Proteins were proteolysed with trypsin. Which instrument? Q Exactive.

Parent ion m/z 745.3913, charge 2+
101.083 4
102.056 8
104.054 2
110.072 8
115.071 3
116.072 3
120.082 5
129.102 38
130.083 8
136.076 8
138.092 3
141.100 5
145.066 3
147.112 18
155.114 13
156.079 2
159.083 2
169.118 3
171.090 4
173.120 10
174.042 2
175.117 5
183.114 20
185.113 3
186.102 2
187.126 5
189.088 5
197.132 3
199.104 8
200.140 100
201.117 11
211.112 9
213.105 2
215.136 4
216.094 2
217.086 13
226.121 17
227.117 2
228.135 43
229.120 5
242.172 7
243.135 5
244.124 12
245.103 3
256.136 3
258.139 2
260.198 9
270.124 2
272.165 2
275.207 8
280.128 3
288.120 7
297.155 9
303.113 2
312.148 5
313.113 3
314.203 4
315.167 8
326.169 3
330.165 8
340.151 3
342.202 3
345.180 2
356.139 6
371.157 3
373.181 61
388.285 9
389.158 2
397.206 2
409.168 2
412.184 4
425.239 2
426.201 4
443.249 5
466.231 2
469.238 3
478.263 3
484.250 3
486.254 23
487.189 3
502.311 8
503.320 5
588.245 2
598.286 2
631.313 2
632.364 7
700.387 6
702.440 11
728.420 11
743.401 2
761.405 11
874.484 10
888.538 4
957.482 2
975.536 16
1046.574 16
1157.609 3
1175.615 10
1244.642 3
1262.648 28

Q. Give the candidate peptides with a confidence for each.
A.
- NLSEATLEEDLKK (very high, 99%)

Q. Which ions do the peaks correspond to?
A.
| m/z | ion |
|---|---|
| 200.140 | a2 |
| 228.135 | b2 |
| 129.102 | y1-H2O |
| 1262.648 | y11 |
| 486.254 | int(EDLK) |
| 147.112 | y1 |
| 975.536 | y8 |
| 1046.574 | y9 |
| 761.405 | y6 |
| 874.484 | y7 |
| 1175.615 | y10 |
| 297.155 | b3-H2O |
| 330.165 | int(LSE) |
| 102.056 | Imm-E |
| 275.207 | y2 |
| 315.167 | b3 |
| 632.364 | y5 |
| 288.120 | int(SEA) |
| 503.320 | y4 |
| 426.201 | b4-H2O |
| 1244.642 | y11-H2O |
| 1157.609 | y10-H2O |
| 598.286 | b6-H2O |

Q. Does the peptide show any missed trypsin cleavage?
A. Total missed: 1 (after K12).

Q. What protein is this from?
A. Polyadenylate-binding protein (LOC102585145, M1CF88), residues 206 to 218; it is shared, with other genes numbering 1.

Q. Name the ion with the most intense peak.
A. At m/z 200.140: a2, corresponding to the first 2 residues (NL), charge 1+, minus CO.

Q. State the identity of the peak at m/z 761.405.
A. The peak at m/z 761.405 is y6: the last 6 residues (EEDLKK), charge 1+.